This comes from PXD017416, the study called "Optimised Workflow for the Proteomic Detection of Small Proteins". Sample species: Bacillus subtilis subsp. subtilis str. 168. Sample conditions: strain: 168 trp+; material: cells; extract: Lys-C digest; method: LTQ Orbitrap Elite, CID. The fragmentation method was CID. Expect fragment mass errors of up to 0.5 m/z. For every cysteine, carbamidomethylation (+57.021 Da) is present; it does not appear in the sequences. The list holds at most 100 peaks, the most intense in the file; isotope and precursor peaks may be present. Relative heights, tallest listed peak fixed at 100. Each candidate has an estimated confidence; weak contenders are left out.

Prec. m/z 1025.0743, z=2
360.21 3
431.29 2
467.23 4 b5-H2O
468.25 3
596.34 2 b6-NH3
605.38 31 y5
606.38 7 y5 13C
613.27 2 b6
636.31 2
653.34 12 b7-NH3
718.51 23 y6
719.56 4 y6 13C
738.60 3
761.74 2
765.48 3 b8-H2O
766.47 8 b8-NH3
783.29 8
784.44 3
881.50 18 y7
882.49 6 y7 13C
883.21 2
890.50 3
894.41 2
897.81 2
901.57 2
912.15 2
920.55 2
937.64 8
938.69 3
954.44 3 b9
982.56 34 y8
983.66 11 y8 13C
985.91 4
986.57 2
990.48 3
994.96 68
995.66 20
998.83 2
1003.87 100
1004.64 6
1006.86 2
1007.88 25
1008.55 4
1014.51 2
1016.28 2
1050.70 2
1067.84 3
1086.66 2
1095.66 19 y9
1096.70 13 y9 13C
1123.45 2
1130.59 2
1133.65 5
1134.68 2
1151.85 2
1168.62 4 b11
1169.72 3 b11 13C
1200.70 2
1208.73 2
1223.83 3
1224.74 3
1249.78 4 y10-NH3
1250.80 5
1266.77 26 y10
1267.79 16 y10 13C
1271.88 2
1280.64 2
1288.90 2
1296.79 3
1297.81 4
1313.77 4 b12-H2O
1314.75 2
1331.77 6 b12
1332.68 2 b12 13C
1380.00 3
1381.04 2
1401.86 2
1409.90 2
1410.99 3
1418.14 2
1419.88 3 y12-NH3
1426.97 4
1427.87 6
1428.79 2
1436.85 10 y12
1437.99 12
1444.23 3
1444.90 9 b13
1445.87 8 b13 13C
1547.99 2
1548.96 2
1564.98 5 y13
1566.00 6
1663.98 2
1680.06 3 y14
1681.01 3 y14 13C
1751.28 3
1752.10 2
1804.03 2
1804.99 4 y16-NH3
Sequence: QVAADQGIK(carb)LTYLPYVVK
Estimated confidence: very likely, 90%
Modified residues: carbamylation on K9
Molecular formula: C95H153N23O27
From protein: Dihydrolipoyllysine-residue acetyltransferase component of pyruvate dehydrogenase complex (pdhC, P21883)
Protein's organism: Bacillus subtilis
Precursor neutral mass: 2048.134 Da